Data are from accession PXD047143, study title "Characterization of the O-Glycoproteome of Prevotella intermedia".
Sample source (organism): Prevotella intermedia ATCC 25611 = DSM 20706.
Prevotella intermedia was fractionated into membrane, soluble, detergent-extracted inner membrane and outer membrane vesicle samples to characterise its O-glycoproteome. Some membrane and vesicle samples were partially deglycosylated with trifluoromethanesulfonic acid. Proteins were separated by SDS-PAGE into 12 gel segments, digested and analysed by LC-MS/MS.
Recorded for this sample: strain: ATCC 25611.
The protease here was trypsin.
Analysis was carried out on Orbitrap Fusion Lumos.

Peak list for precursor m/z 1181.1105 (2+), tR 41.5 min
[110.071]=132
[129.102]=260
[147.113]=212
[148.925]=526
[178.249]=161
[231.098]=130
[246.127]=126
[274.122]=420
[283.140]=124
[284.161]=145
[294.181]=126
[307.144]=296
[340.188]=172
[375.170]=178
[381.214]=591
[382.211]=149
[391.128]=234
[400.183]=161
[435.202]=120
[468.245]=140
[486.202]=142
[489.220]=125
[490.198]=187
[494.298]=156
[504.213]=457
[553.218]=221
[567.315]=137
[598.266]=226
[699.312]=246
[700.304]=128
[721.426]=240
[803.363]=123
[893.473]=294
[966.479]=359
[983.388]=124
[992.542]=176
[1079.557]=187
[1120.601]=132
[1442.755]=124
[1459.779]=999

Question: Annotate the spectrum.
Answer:
| m/z | ion |
|---|---|
| 129.102 | y1-18 |
| 147.113 | y1 |
| 231.098 | int. TE |
| 246.127 | a2 |
| 274.122 | b2 |
| 294.181 | y2 |
| 340.188 | int. PEI |
| 375.170 | b3 |
| 381.214 | y3 |
| 391.128 | int. C(+57.02)TE |
| 400.183 | int. EVNG |
| 468.245 | int. PEIQ |
| 486.202 | b4-18 |
| 490.198 | int. C(+57.02)TEV |
| 494.298 | y4 |
| 504.213 | b4 |
| 567.315 | int. PEIQV |
| 699.312 | b6-18 |
| 700.304 | b6-17 |
| 721.426 | y6 |
| 893.473 | y8 |
| 992.542 | y9 |
| 1120.601 | y10 |
| 1442.755 | y13-17 |
| 1459.779 | y13 |

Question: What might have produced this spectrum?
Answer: IC(+57.02)TEVNGKPEIQVGDNLISFK - high

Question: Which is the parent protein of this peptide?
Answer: Lysine--tRNA ligase (lysS, A0A2D3L5L2), residues 299 to 319.

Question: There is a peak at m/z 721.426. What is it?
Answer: That's y6 at m/z 721.426, in other words the last 6 residues (NLISFK), charge 1+.